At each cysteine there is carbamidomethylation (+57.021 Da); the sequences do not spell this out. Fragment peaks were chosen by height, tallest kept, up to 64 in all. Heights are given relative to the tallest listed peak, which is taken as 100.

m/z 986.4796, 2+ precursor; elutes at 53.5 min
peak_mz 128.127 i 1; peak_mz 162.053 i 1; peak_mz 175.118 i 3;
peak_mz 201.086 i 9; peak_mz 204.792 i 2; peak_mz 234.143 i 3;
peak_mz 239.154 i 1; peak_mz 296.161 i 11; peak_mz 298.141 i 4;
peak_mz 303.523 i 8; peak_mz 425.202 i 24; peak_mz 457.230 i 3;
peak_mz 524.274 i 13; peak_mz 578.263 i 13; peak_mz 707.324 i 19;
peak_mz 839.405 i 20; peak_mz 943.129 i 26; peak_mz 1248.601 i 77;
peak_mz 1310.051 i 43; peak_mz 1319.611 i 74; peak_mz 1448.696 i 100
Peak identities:
234.143: y2
707.324: y6
1248.601: y11
1448.696: y13
296.161: b3
425.202: b4
524.274: b5
201.086: int AE
Interpretation: [-17.0265]-QLAEVEADLNAKEESQSK
Conf.: 90%
Modified residues: cyclisation to pyroglutamate on the N-terminus
Calculated mass: 1970.9433 Da
Bond coverage: 6 of 17
Protein: Uncharacterized protein (CHLRE_10g439900v5, A0A2K3DAF7)
Residues: 877-894
Taxon: Chlamydomonas reinhardtii
Observed mass: 1970.945 Da
Residues whose order the peaks leave open: Q1-A3, E6-A7, D8-K12, E13-Q16, S17-K18

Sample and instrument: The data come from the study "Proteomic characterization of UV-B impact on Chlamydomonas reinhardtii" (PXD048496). Sample origin: Chlamydomonas reinhardtii. Peptides were produced with trypsin as the protease. Which instrument? Q Exactive HF.